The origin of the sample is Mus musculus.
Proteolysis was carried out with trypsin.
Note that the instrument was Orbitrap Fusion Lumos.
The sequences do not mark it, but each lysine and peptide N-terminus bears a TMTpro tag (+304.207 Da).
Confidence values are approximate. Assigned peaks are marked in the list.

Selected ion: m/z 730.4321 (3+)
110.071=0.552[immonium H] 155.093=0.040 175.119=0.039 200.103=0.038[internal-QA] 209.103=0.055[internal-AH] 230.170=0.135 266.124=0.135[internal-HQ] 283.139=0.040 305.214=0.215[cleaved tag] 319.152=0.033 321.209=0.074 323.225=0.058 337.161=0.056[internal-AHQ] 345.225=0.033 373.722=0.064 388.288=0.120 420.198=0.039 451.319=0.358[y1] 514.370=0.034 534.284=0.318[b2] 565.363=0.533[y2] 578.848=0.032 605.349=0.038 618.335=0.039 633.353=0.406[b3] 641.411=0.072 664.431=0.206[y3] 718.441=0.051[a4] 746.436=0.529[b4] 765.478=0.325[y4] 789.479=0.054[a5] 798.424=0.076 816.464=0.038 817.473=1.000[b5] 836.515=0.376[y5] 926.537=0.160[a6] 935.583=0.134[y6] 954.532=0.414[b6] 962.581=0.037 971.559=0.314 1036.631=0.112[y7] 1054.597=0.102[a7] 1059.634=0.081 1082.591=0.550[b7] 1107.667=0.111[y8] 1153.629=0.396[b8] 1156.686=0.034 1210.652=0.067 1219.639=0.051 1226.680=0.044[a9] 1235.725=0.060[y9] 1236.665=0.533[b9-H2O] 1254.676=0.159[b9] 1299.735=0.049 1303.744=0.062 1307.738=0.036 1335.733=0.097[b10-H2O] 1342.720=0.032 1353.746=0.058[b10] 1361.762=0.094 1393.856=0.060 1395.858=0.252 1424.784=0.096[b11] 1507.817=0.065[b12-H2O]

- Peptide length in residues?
  A total of 15 residues.

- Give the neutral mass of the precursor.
  It comes to 2188.274 Da, via (m/z − 1.00728) × 3.

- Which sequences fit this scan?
  NDVLAHQATVATVNK
Certainty: probable, 90%

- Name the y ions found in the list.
  y1, y2, y3, y4, y5, y6, y7, y8 and y9.

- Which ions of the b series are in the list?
  b2, b3, b4, b5, b6, b7, b8, b9, b10 and b11.

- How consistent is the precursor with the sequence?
  The mass error is +12.9 ppm, as the calculated m/z is 730.4226.